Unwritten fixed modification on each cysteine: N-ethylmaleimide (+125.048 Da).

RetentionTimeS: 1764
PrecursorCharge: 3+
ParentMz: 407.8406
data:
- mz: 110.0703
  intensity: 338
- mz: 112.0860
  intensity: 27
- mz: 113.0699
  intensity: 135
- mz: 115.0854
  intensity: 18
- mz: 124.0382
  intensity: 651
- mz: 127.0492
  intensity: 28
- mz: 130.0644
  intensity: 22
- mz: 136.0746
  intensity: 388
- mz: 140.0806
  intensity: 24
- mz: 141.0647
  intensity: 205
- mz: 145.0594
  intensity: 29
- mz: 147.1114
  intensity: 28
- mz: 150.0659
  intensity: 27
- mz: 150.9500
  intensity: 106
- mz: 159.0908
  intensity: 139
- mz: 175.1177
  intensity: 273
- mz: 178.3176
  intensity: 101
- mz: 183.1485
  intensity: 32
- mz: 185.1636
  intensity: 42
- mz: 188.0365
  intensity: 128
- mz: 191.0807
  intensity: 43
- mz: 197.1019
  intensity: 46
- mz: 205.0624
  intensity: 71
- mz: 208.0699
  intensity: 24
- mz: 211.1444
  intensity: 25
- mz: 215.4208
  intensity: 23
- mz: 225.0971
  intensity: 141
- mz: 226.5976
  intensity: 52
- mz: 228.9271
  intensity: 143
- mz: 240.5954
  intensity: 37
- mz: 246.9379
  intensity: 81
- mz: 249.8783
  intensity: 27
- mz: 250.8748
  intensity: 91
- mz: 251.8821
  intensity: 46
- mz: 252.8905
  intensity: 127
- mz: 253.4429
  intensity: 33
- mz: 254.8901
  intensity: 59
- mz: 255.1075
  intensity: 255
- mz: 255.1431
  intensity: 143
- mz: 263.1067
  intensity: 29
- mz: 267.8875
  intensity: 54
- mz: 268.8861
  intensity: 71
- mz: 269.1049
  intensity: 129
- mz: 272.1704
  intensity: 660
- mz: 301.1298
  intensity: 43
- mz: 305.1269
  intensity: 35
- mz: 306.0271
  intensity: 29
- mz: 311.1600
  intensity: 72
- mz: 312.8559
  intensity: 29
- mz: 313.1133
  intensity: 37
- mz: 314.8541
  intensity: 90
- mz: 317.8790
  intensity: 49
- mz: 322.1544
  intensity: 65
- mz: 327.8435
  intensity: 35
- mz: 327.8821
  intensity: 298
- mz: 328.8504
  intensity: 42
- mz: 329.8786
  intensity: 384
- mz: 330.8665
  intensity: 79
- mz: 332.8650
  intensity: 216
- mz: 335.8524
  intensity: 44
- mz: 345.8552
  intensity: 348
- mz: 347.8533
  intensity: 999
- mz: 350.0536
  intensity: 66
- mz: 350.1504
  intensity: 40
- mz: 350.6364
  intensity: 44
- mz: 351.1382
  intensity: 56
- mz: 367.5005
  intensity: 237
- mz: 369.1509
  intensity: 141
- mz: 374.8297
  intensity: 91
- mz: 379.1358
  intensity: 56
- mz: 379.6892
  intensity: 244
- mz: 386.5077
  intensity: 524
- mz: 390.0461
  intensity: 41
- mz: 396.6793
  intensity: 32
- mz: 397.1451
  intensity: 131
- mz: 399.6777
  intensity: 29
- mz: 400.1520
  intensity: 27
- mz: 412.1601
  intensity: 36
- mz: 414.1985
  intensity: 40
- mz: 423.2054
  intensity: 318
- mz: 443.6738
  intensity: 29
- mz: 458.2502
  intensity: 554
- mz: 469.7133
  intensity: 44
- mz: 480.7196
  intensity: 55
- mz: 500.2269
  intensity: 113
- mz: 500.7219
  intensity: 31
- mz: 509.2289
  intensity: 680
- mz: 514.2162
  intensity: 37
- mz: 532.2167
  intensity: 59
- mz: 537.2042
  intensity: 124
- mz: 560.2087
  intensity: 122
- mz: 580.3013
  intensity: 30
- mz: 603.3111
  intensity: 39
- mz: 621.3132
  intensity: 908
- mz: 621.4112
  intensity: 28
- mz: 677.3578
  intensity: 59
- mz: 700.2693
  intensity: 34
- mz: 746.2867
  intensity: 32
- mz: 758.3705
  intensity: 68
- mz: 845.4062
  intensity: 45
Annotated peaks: H immonium at 110.0703, R-NH3 immonium at 112.0860, Y immonium at 136.0746, b2-CH4SO at 141.0647, W immonium at 159.0908, y1 at 175.1177, b2 at 205.0624, y2-NH3 at 255.1431, y2 at 272.1704, y4++ at 311.1600, b4-CH4SO at 313.1133, y5++ at 379.6892, precursor-CH4SO+++ at 386.5077, internal GDSH at 397.1451, y6-H2O++ at 414.1985, y6++ at 423.2054, y3 at 458.2502, y7++ at 480.7196, y8-H2O++ at 500.2269, y8++ at 509.2289, b6-CH4SO at 537.2042, y4 at 621.3132, b7-CH4SO at 700.2693, y5 at 758.3705, y6 at 845.4062
Best match: GM[+15.9949]GDSHYWPR, probability 99%
PTMs: oxidation on M2; Chemical formula: C53H72N16O16S; Precursor error: -2.7 ppm; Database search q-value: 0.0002; Specificity: one end was not made by the enzyme

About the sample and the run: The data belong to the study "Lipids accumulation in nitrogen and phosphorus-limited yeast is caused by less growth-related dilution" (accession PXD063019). The study covers Yarrowia lipolytica and Rhodotorula toruloides. Sample details: strain: IFO0880; material: cells; method: label-free data-dependent acquisition, Orbitrap Fusion Lumos. The proteins had been digested by trypsin. The technique used to fragment the peptides was HCD.